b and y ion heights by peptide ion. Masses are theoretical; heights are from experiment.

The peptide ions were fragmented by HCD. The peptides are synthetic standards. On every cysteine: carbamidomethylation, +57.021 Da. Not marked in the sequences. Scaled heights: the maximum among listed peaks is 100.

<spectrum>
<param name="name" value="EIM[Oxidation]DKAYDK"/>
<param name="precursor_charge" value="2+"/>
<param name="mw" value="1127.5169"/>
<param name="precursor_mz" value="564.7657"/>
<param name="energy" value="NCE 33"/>
<mz_array>147.113 243.134 262.140 425.203 443.702 496.240 500.244 624.335 704.328 739.362 886.398</mz_array>
<intensity_array>100 20 65 50 79 72 59 67 16 77 99</intensity_array>
<assignment>"y1+" "b2+" "y2+" "y3+" "y7++" "y4+" "y8++" "y5+" "b6+" "y6+" "y7+"</assignment>
</spectrum>

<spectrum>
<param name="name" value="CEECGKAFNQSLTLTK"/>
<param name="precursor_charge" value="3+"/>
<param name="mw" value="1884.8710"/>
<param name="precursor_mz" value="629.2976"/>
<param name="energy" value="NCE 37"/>
<mz_array>147.113 248.160 290.081 361.245 419.123 462.292 575.376 662.408 734.385 790.467 835.307 904.510 982.376 1051.578 1122.615</mz_array>
<intensity_array>64 100 83 35 40 57 33 57 6 11 20 22 10 12 35</intensity_array>
<assignment>"y1+" "y2+" "b2+" "y3+" "b3+" "y4+" "y5+" "y6+" "y13++" "y7+" "b7+" "y8+" "b8+" "y9+" "y10+"</assignment>
</spectrum>

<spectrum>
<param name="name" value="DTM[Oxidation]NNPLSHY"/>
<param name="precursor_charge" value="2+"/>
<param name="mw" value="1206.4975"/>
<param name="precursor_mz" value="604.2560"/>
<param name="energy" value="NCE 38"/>
<mz_array>182.081 217.082 308.658 319.140 364.117 406.172 478.160 519.256 592.203 616.309 730.352 844.395 991.430</mz_array>
<intensity_array>19 15 3 91 9 74 3 15 2 100 16 15 5</intensity_array>
<assignment>"y1+" "b2+" "y5++" "y2+" "b3+" "y3+" "b4+" "y4+" "b5+" "y5+" "y6+" "y7+" "y8+"</assignment>
</spectrum>

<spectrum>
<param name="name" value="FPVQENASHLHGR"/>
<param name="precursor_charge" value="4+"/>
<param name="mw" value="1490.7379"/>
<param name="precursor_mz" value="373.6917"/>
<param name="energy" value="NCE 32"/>
<mz_array>175.119 185.103 207.119 232.140 241.645 245.128 259.809 310.175 344.197 353.691 369.199 389.209 446.231 472.255 482.283 510.752 574.781 601.298 619.342 624.316 706.374 715.341 777.411 891.454 1020.497</mz_array>
<intensity_array>17 4 2 43 4 36 2 51 26 38 100 27 13 22 88 3 2 7 23 2 12 3 3 2 1</intensity_array>
<assignment>"y1+" "y3++" "y5+++" "y2+" "y4++" "b2+" "y7+++" "y5++" "b3+" "y6++" "y3+" "y7++" "y8++" "b4+" "y4+" "y9++" "y10++" "b5+" "y5+" "y11++" "y6+" "b6+" "y7+" "y8+" "y9+"</assignment>
</spectrum>

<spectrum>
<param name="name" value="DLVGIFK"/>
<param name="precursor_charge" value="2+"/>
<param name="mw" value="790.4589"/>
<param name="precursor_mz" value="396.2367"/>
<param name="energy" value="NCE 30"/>
<mz_array>147.113 229.118 282.181 294.181 328.187 385.208 407.265 464.287 563.355</mz_array>
<intensity_array>20 57 8 79 2 2 8 74 100</intensity_array>
<assignment>"y1+" "b2+" "y5++" "y2+" "b3+" "b4+" "y3+" "y4+" "y5+"</assignment>
</spectrum>

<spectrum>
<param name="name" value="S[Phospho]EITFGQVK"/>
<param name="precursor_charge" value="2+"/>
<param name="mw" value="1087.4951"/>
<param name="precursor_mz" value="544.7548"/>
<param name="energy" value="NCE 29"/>
<mz_array>147.113 246.181 297.048 340.192 374.240 396.734 410.132 431.261 578.330 679.377 792.461 921.504</mz_array>
<intensity_array>8 4 5 1 2 2 6 18 30 100 21 4</intensity_array>
<assignment>"y1+" "y2+" "b2+" "y6++" "y3+" "y7++" "b3+" "y4+" "y5+" "y6+" "y7+" "y8+"</assignment>
</spectrum>

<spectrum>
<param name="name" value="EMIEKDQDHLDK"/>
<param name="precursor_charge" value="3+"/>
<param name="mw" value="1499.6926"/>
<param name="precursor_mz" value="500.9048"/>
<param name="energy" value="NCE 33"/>
<mz_array>147.113 256.645 261.090 262.140 314.158 375.224 378.188 435.701 499.749 512.283 564.270 620.812 627.310 677.801 686.332 755.368 870.395 998.490 1127.533</mz_array>
<intensity_array>77 20 22 51 5 23 8 27 79 45 100 98 20 25 15 21 64 24 10</intensity_array>
<assignment>"y1+" "y4++" "b2+" "y2+" "y5++" "y3+" "y6++" "y7++" "y8++" "y4+" "y9++" "y10++" "y5+" "b11++" "y11++" "y6+" "y7+" "y8+" "y9+"</assignment>
</spectrum>

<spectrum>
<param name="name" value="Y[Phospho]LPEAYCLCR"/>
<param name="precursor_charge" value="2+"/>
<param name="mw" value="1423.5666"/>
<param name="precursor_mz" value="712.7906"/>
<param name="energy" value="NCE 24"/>
<mz_array>175.119 335.150 357.121 534.734 583.216 608.264 654.253 771.328 817.317 842.365 971.407 1068.460</mz_array>
<intensity_array>3 1 4 100 3 5 3 8 1 9 2 15</intensity_array>
<assignment>"y1+" "y2+" "b2+" "y8++" "b4+" "y4+" "b5+" "y5+" "b6+" "y6+" "y7+" "y8+"</assignment>
</spectrum>

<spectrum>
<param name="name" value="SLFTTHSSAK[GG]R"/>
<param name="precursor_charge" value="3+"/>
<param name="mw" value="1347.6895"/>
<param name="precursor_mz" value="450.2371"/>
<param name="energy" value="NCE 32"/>
<mz_array>175.119 201.123 400.212 417.257 450.736 488.294 501.260 574.794 631.336 662.358 799.417 900.465 1001.512</mz_array>
<intensity_array>8 26 67 3 37 8 34 92 2 100 31 21 3</intensity_array>
<assignment>"y1+" "b2+" "y6++" "y2+" "y7++" "y3+" "y8++" "y9++" "y10++" "y5+" "y6+" "y7+" "y8+"</assignment>
</spectrum>

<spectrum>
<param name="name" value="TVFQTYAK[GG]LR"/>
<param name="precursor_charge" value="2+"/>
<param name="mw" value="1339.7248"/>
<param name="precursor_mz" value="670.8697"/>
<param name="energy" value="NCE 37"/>
<mz_array>175.119 201.123 288.203 348.192 530.341 601.378 764.441 865.489 993.548 1140.616</mz_array>
<intensity_array>22 41 12 4 15 41 55 100 41 55</intensity_array>
<assignment>"y1+" "b2+" "y2+" "b3+" "y3+" "y4+" "y5+" "y6+" "y7+" "y8+"</assignment>
</spectrum>

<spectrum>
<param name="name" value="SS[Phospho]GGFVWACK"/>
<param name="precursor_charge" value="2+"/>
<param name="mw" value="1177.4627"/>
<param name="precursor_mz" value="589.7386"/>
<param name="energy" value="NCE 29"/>
<mz_array>147.113 255.038 307.143 369.081 378.181 564.260 663.328 810.397 867.418 924.440</mz_array>
<intensity_array>18 5 40 2 44 100 56 15 19 14</intensity_array>
<assignment>"y1+" "b2+" "y2+" "b4+" "y3+" "y4+" "y5+" "y6+" "y7+" "y8+"</assignment>
</spectrum>

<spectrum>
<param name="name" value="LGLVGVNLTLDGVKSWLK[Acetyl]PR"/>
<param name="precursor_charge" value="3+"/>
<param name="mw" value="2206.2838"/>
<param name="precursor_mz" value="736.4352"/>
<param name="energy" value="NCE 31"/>
<mz_array>171.113 272.172 284.197 442.277 555.361 556.832 614.346 670.888 721.412 741.441 777.954 828.473 834.975 884.509 913.020 956.568 962.554 1019.096 1047.607 1112.657 1227.684 1340.769 1441.816</mz_array>
<intensity_array>8 11 31 6 3 2 3 3 16 3 9 14 30 12 100 17 34 3 13 18 13 9 9</intensity_array>
<assignment>"b2+" "y2+" "b3+" "y3+" "y4+" "y9++" "y10++" "y11++" "y12++" "y5+" "y13++" "y6+" "y14++" "y15++" "y16++" "y7+" "y17++" "y18++" "y19++" "y9+" "y10+" "y11+" "y12+"</assignment>
</spectrum>

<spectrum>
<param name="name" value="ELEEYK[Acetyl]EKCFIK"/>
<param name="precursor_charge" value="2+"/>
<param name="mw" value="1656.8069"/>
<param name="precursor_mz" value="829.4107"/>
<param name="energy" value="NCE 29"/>
<mz_array>147.113 243.134 260.197 372.177 407.265 546.266 567.296 579.305 643.826 695.391 708.347 764.889 824.433 834.388 963.431 994.539 1157.602 1251.556 1286.645 1398.625 1415.688</mz_array>
<intensity_array>97 51 78 38 36 95 45 34 22 50 100 21 74 11 13 98 81 16 58 37 41</intensity_array>
<assignment>"y1+" "b2+" "y2+" "b3+" "y3+" "b8++" "y4+" "y8++" "y9++" "y5+" "y10++" "y11++" "y6+" "b6+" "b7+" "y7+" "y8+" "b9+" "y9+" "b10+" "y10+"</assignment>
</spectrum>